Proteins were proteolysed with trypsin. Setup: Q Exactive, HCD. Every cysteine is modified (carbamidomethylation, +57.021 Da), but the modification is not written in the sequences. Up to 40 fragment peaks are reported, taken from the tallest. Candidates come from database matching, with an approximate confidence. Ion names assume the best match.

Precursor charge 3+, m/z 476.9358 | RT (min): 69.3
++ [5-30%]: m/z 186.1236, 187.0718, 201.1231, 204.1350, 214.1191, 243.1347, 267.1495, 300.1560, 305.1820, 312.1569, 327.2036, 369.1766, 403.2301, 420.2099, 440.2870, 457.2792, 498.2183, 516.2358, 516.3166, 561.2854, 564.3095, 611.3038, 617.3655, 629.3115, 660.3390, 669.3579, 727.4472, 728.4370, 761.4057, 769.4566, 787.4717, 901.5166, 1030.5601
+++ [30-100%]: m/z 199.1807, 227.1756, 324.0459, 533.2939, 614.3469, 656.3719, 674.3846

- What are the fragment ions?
  a2: 186.1236
y2: 204.1350
b2: 214.1191
y5^2+: 267.1495
y3: 305.1820
b3: 327.2036
y4: 420.2099
b4: 440.2870
y5: 533.2939
y7: 761.4057

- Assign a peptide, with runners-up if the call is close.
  {"NVLIVEDIIDTGK": "99%"}